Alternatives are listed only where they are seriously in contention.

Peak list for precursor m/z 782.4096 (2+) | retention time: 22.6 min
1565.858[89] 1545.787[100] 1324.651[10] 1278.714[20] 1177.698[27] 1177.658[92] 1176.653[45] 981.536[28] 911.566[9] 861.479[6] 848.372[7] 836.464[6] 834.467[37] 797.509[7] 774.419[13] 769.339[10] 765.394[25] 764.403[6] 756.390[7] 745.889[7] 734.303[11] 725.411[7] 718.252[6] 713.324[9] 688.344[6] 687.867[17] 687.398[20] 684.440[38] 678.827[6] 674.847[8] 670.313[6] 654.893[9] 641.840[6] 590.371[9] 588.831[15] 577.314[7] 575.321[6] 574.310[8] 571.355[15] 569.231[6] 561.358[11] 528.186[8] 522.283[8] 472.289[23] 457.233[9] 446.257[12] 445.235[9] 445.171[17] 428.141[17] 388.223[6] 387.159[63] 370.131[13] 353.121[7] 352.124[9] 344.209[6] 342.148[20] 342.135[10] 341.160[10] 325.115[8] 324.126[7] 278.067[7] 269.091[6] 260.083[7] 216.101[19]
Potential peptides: {"GNNTPVFFIQDAIK": "confident"}
Mods: none | Molecular formula: C72H110N18O21 | Error: -3.0 ppm | Matched intensity: 30% | Backbone bonds with an ion: 7 of 13 | Protein: Catalase (Amuc_2070, B2UPA8) | Position in protein: 198-211 | Species: Akkermansia muciniphila | Observed mass: 1562.805 Da | Termini: one end was not made by the enzyme | Residues whose order the peaks leave open: G1-N3, P5-V6, D11-K14
Marked peaks:
- b3-NH3, 269.09
- b4-NH3, 370.13
- b4, 387.16
- y4, 446.26
- y5, 574.31
- y6, 687.40
- y12-H2O²⁺, 687.87
- b7-NH3, 713.32
- y7, 834.47
- y8, 981.54
- y10, 1177.66
- y11, 1278.71

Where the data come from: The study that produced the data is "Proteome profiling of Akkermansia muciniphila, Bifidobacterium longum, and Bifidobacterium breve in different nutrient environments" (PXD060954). organism=Akkermansia muciniphila ATCC BAA-835. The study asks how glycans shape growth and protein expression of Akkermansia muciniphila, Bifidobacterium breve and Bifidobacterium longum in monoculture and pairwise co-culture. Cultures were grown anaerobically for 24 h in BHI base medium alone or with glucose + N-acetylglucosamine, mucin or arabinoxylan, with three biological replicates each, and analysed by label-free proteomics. Recorded for this sample: strain: ATCC BAA-835; treatment: monoculture; medium: BHI base medium; material: cell pellet; time: 24 h. The protein sample was treated with trypsin for digestion. MS instrument: timsTOF Pro.